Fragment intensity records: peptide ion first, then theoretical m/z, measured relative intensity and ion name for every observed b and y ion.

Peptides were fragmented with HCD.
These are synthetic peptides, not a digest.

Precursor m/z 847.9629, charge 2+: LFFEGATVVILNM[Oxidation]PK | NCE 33
147.113 23 y1+
244.166 26 y2+
261.160 100 b2+
391.201 25 y3+
408.228 14 b3+
505.244 32 y4+
618.328 49 y5+
731.412 41 y6+
830.480 64 y7+
929.549 23 y8+
1030.597 39 y9+
1101.634 22 y10+
1158.655 64 y11+
1287.698 21 y12+
1434.766 18 y13+

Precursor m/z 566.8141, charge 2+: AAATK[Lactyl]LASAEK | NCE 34
143.081 8 b2+
147.113 32 y1+
258.145 8 b5++
276.155 3 y2+
315.166 100 b4+
409.735 2 y7++
429.240 2 b9++
434.225 3 y4+
460.258 2 y8++
505.262 4 y5+
515.282 9 b5+
618.346 6 y6+
818.462 5 y7+
919.509 4 y8+
986.515 2 b10+
990.547 4 y9+

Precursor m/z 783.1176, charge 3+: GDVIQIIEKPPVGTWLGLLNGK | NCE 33
147.113 8 y1+
173.056 4 b2+
204.134 12 y2+
216.134 2 y4++
272.124 81 b3+
318.177 23 y3+
385.208 25 b4+
431.261 19 y4+
513.267 14 b5+
544.345 5 y5+
601.367 32 y6+
626.351 12 b6+
627.864 3 y12++
676.390 74 y13++
714.451 18 y7+
739.435 5 b7+
740.438 21 y14++
804.959 3 y15++
861.501 8 y16++
900.530 9 y8+
918.043 9 y17++
982.072 4 y18++
1001.578 3 y9+
1038.614 2 y19++
1058.599 17 y10+
1157.668 6 y11+
1254.720 19 y12+
1351.773 100 y13+
1479.868 4 y14+
1608.911 3 y15+

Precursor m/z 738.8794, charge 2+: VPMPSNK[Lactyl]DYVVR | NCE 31
175.119 49 y1+
197.128 53 b2+
274.187 3 y2+
328.169 5 b3+
373.256 2 y3+
425.222 6 b4+
471.223 1 b8++
483.256 4 y7++
536.319 19 y4+
575.299 99 y9++
602.289 8 b10++
626.297 1 b6+
640.819 7 y10++
651.346 15 y5+
689.345 7 y11++
851.462 2 y6+
965.505 4 y7+
1052.537 14 y8+
1104.503 1 b9+
1149.590 100 y9+
1280.630 11 y10+
1302.640 1 b11+
1377.683 6 y11+

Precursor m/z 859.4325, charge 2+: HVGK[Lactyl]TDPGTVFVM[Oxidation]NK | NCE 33
147.113 19 y1+
237.135 100 b2+
261.156 27 y2+
294.156 6 b3+
408.191 35 y3+
483.238 6 b9++
494.272 15 b4+
507.260 20 y4+
654.328 15 y5+
710.347 72 b6+
753.396 5 y6+
965.469 16 b9+
1008.518 44 y9+
1064.537 23 b10+
1211.605 22 b11+
1224.593 6 y11+
1310.674 22 b12+
1481.730 14 y13+

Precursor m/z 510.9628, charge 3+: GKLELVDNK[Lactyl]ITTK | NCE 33
147.113 100 y1+
186.124 24 b2+
248.160 35 y2+
299.208 9 b3+
349.208 68 y3+
428.250 32 b4+
462.292 64 y4+
541.334 68 b5+
640.403 8 b6+
662.408 22 y5+
776.451 26 y6+
869.473 12 b8+
891.478 56 y7+

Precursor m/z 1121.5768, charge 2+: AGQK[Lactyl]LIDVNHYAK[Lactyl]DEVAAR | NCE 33
129.066 7 b2+
175.119 53 y1+
246.156 9 y2+
257.124 29 b3+
317.193 17 y3+
416.262 33 y4+
457.241 98 b4+
545.304 53 y5+
570.325 44 b5+
660.331 18 y6+
683.409 17 b6+
860.447 25 y7+
893.460 15 y15++
931.484 44 y8+
1057.547 26 y17++
1094.548 63 y9+
1231.607 72 y10+
1345.650 98 y11+
1444.718 40 y12+
1559.745 100 y13+
1672.829 57 y14+
1785.913 19 y15+

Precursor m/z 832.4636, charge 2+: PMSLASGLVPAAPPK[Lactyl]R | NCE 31
175.119 28 y1+
316.133 23 b3+
375.235 1 y2+
429.217 12 b4+
500.254 14 b5+
539.324 3 y10++
569.341 28 y4+
640.378 6 y5+
644.307 5 b7+
711.415 2 y6+
745.408 1 b15++
757.391 6 b8+
783.937 3 y15++
808.468 100 y7+
856.460 5 b9+
907.536 22 y8+
1020.620 7 y9+
1024.550 4 b11+
1077.641 11 y10+
1095.587 1 b12+
1164.674 14 y11+
1235.711 12 y12+
1348.795 2 y13+
1435.827 3 y14+
1566.867 1 y15+

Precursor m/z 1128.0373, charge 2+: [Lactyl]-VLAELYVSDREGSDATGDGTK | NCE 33
147.113 31 y1+
248.160 13 y2+
285.181 100 b2+
305.182 56 y3+
356.218 100 b3+
420.209 13 y4+
477.230 33 y5+
485.261 94 b4+
578.278 20 y6+
597.273 10 y12++
598.345 39 b5+
649.315 26 y7+
747.837 7 y15++
764.342 6 y8+
829.369 9 y16++
885.911 15 y17++
908.396 9 y10+
985.951 11 y19++
1193.539 15 y12+
1218.636 8 b10+
1308.566 11 y13+
1395.598 37 y14+
1494.667 25 y15+
1606.760 39 b14+
1657.730 24 y16+
1770.814 10 y17+
1950.893 16 b18+

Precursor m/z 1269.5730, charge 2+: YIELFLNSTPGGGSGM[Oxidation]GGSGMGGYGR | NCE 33
175.119 44 y1+
277.155 64 b2+
406.197 89 b3+
519.281 54 b4+
1457.590 100 y17+

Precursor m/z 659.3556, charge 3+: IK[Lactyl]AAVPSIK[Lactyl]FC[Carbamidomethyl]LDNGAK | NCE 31
147.113 33 y1+
218.150 5 y2+
275.171 32 y3+
278.179 2 b5++
314.207 37 b2+
326.705 4 b6++
370.221 3 b7++
385.245 17 b3+
389.214 1 y4+
456.282 40 b4+
526.821 3 b9++
555.350 100 b5+
652.403 3 b6+
736.913 3 b12++
739.435 15 b7+
760.893 3 y13++
794.426 1 b13++
852.519 9 b8+
924.424 1 y8+
1052.635 3 b9+